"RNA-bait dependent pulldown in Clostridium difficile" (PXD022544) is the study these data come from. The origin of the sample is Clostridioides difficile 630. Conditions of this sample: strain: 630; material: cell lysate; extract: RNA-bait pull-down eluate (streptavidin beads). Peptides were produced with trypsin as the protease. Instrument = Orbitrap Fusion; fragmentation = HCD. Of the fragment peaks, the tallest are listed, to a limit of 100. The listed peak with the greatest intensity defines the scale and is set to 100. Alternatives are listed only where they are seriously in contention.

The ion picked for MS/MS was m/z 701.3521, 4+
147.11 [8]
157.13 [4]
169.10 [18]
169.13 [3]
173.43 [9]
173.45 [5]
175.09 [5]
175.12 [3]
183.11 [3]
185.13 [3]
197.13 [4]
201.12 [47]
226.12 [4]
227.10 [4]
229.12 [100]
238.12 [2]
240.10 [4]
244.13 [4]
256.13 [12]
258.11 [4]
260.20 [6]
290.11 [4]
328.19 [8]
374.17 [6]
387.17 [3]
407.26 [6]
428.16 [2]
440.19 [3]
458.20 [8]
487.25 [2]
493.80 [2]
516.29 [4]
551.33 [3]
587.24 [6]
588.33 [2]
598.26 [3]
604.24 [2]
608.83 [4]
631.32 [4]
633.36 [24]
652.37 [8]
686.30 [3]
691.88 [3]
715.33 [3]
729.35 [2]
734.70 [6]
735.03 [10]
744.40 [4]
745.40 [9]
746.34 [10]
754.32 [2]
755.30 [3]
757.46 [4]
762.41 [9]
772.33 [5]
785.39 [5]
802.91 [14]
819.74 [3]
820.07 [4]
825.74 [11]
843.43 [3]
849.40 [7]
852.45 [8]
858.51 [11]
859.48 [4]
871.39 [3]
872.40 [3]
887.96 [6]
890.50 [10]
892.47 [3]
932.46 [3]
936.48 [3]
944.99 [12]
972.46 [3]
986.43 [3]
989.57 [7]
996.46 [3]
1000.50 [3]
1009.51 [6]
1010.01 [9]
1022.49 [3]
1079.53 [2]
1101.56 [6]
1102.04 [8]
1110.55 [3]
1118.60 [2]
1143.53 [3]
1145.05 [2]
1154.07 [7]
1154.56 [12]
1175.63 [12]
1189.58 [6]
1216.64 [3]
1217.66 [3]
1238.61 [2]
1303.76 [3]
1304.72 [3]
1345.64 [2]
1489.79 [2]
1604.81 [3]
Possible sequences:
#1 VEVPASW[Oxidation]ENAVDADKGEVKEPEFIK - strong
Mods: oxidation on W7
Chemical formula: C125H192N30O43
Theoretical neutral mass: 2801.3760 Da
Bonds covered: 21 of 24
From protein: Pyruvate:ferredoxin oxidoreductase (pfo, Q183B6)
Protein positions: 614-638
Organism: Clostridioides difficile
Assignments: b2+ (229.12), a2+ (201.12), y5+ (633.36), int. PA (169.10), y14++ (802.91), y10+ (1175.63), y17++ (944.99), int. PAS (256.13), y22+++ (825.74), y7+ (890.50), y18++ iso1 (1010.01), y13++ (745.40), y6+ (762.41), y1+ (147.11), y11++ (652.37), int. PASW[Oxidation] (458.20), y15++ (852.45), y19-NH3++ (1102.04), b3+ (328.19), y20++ (1154.07), y8+ (989.57), y18++ (1009.51), y3+ (407.26), int. PASW[Oxidation]E (587.24), int. PEF (374.17), y21++ (1189.58), y16++ (887.96), y2+ (260.20), y19-H2O++ (1101.56), b7+ (785.39), int. SW[Oxidation] (290.11), int. EP (227.10), int. DK (244.13), int. VP (197.13), y6-H2O+ (744.40), y18-H2O++ (1000.50), y14+ (1604.81), y17-NH3++ (936.48), int. VP-CO (169.13), y19++ (1110.55), y20-H2O++ (1145.05), int. PAS-H2O (238.12), y9+ (1118.60), y10++ (588.33), y13+ (1489.79), int. PEFI (487.25)